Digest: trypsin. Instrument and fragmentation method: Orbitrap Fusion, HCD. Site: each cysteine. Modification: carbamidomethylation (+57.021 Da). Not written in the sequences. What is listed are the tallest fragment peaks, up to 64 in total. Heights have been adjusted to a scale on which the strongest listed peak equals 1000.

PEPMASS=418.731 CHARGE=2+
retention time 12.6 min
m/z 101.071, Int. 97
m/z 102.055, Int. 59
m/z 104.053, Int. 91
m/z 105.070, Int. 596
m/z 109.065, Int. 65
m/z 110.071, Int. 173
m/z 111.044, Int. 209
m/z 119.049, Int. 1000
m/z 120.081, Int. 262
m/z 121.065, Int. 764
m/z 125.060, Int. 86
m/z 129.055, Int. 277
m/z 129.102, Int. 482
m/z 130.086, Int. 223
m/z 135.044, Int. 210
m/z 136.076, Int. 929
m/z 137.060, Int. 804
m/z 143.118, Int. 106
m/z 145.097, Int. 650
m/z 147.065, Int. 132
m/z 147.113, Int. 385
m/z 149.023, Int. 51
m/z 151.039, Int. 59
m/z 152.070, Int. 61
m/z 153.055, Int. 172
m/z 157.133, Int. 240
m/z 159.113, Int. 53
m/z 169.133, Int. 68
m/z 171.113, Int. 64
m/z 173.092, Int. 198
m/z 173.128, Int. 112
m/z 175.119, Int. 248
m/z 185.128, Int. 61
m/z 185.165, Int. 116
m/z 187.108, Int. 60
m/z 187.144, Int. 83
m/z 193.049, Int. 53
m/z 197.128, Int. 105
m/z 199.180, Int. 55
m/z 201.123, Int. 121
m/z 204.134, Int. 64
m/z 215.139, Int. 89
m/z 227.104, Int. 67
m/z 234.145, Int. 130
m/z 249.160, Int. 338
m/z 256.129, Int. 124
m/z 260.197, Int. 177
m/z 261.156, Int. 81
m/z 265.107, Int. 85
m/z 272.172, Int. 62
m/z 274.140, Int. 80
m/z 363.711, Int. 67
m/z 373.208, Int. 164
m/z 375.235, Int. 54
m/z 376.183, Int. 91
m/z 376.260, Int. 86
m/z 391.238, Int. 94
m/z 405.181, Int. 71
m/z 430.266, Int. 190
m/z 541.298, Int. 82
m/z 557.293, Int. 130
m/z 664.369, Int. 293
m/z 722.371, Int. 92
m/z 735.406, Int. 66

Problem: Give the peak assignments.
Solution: 147.11 (y(1)+), 260.20 (y(2)+), 391.24 (y(3)+), 664.37 (y(6)+), 735.41 (y(7)+), 173.09 (b(2)+), 129.10 (y(1)-H2O+), 130.09 (y(1)-NH3+), 145.10 (a(2)+), 104.05 (M immonium)

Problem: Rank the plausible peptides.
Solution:
1) TASSVMLK (confidence 98%)